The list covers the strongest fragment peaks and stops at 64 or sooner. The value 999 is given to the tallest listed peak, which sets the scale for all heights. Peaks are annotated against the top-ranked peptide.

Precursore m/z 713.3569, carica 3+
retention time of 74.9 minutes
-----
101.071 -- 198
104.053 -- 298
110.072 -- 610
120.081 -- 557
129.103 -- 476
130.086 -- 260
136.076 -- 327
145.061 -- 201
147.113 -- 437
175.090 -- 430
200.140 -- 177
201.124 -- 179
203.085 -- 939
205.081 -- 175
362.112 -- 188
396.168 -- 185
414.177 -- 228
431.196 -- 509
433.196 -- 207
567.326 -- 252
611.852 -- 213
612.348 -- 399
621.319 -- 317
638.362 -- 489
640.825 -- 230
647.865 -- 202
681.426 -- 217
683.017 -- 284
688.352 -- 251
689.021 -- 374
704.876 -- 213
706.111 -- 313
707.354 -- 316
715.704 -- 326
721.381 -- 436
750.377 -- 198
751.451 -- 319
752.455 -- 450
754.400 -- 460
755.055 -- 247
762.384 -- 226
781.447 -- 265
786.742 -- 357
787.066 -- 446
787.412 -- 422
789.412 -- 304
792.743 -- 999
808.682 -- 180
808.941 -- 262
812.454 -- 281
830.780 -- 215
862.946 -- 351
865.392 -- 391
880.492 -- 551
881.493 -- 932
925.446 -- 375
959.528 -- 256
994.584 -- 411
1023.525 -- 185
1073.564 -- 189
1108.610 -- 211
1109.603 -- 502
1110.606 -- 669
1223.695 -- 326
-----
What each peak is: 147.113 = y1, 681.426 = y5, 812.454 = y6, 959.528 = y7, 789.412 = y13++, 862.946 = y14++, 621.319 = y15+++, 414.177 = b3, 129.103 = y1-H2O, 130.086 = y1-NH3, 200.140 = y3-NH3++, 396.168 = b3-H2O, 707.354 = precursor-H2O+++, 101.071 = imm(Q), 104.053 = imm(M), 110.072 = imm(H), 120.081 = imm(F)
Shortlist:
- EFHFTSSTEIFMHQLRK (fairly confident)
Elemental formula: C97H144N26O27S
Precursor error: +3.4 ppm
Bond coverage: 7 of 16
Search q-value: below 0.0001
From protein: DmX-like protein 2 (Dmxl2, Q8BPN8)
Protein positions: 397-413
Precursor neutral mass: 2137.049 Da
Likely also present: MALDIEIATYRK, 2+, precursor 712.39. Ions: 203.085 = b2, 431.196 = b4, 567.326 = y4, 638.362 = y5, 751.451 = y6, 880.492 = y7, 1108.610 = y9

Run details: The biological source of the sample is Mus musculus. Conditions of this sample: strain: C57BL/10J; extract: SDS lysate, MED FASP LysC and trypsin digest. The digest was prepared with trypsin. The peptide ions were fragmented by HCD; the mass spectrometer was Q Exactive HF.